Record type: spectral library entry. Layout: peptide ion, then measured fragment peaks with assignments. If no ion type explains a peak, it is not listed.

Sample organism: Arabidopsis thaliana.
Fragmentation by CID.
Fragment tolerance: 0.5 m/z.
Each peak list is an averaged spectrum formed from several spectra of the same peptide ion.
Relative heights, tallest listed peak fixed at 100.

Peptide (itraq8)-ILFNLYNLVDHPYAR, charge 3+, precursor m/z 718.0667
322.3 15 y5++
418.4 27 b1
429.4 11 y7++
506.4 75 y4
507.4 17 y4 M+1
531.5 19 b2
624.7 12 y10++
643.4 100 y5
644.4 31 y5 M+1
648.6 54 b8++
758.5 42 y6
759.5 16 y6 M+1
811.8 15 y13++
824.3 17 b11++
857.6 35 y7
858.5 16 y7 M+1
905.7 46 b5
906.7 15 b5 M+1
954.3 13 b13++
970.6 17 y8
989.9 13 b14++
1068.8 14 b6
1084.6 22 y9
1085.7 9 y9 M+1
1182.7 21 b7
1183.8 19 b7 M+1
1510.0 15 b10
1511.0 11 b10 M+1
Estimated confidence: 0.99

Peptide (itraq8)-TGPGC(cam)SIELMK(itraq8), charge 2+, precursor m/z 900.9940
695.5 84 y3
937.6 9 y5
1219.7 39 b9
1332.7 24 b10-H2O
1338.8 44 y9
1350.8 61 b10
1351.7 39 b10 M+1
1395.7 100 y10
1396.8 43 y10 M+1
Estimated confidence: 0.99

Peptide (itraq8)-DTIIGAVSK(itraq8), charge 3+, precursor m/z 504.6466
319.3 4 y3++
383.2 5 y5++
402.8 6 b5++
438.3 26 b6++
451.3 59 y1
452.4 8 y1 M+1
487.9 100 b7++
520.4 2 y2-H2O
522.5 7 b8-H2O++
531.5 76 b8++
538.4 64 y2
539.4 9 y2 M+1
634.4 8 b3
635.4 2 b3 M+1
637.5 8 y3
638.3 3 y3 M+1
747.5 11 b4
765.6 4 y5
804.5 6 b5
805.4 2 b5 M+1
875.4 28 b6
876.5 8 b6 M+1
974.6 4 b7
975.8 2 b7 M+1
Estimated confidence: 0.99

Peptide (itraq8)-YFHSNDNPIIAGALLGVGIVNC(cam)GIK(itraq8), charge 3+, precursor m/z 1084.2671
451.5 18 y1
895.5 42 y5
909.8 43 b14++
966.4 39 b15++
994.5 43 y6
1044.1 34 b17++
1068.5 34 b6
1072.6 41 b18++
1129.3 81 b19++
1164.6 49 y8
1178.7 65 b20++
1303.7 26 y10-NH3
1316.0 17 b22++
1344.3 24 b23++
1400.7 100 b24++
Estimated confidence: 0.99